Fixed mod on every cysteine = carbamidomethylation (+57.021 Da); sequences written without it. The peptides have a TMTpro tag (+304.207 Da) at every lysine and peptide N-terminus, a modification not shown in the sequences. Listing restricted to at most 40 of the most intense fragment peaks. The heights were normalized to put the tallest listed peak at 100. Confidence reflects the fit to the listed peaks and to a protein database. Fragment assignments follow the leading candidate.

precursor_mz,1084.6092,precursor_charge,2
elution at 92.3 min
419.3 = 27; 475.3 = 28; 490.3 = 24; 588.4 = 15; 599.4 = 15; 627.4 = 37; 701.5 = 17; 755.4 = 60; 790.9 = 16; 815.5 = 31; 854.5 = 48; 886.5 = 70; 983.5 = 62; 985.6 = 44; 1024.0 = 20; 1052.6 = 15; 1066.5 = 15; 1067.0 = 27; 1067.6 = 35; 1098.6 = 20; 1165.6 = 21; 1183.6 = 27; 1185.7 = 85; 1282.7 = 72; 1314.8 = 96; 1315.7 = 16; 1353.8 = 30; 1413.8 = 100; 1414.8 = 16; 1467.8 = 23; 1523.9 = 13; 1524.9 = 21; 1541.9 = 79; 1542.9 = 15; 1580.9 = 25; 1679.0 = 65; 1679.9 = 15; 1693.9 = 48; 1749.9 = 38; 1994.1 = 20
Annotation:
| m/z | ion |
|---|---|
| 1413.8 | y13 |
| 1314.8 | y12 |
| 1185.7 | y11 |
| 1541.9 | y14 |
| 1282.7 | b9 |
| 886.5 | y8 |
| 1679.0 | y15 |
| 983.5 | b6 |
| 755.4 | b4 |
| 1693.9 | b13 |
| 854.5 | b5 |
| 985.6 | y9 |
| 1749.9 | y16 |
| 627.4 | b3 |
| 815.5 | y7 |
| 1353.8 | b10 |
| 475.3 | y4 |
| 1183.6 | b8 |
| 419.3 | b1 |
| 1580.9 | b12 |
| 490.3 | b2 |
| 1467.8 | b11 |
| 1524.9 | y14-NH3 |
| 1165.6 | b8-H2O |
| 1994.1 | b16 |
| 1098.6 | y10 |
| 701.5 | y6 |
| 1315.7 | y12 M+1 |
| 790.9 | b12²⁺ |
| 1414.8 | y13 M+1 |
| 1052.6 | b7-H2O |
| 1542.9 | y14 M+1 |
| 1679.9 | y15 M+1 |
| 599.4 | a3 |
| 588.4 | y5 |
| 1523.9 | y14-H2O |
First choice: NAHQVESLVANLISVNR
How sure: 0.99
Elemental formula: C87[13C]7H159N27[15N]2O29 | Calculated mass: 2167.2034 Da | Error: +0.2 ppm | Intensity explained: 93% | Backbone bonds with an ion: 14 of 16 | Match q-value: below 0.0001 | Protein's organism: Streptomyces formicae | Residues whose order the peaks leave open: S14-N16

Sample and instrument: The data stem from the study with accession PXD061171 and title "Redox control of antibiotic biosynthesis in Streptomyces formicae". Sample: Streptomyces formicae. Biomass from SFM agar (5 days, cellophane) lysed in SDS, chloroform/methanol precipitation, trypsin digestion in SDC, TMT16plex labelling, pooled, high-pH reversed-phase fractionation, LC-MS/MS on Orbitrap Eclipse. Conditions of this sample: material: whole-cell biomass; medium: SFM agar; time: 5 days growth. enzyme=trypsin. The mass spectrometer used was Orbitrap Eclipse, with CID as the fragmentation method. Fragments were measured at unit resolution, so match them within 0.5 m/z.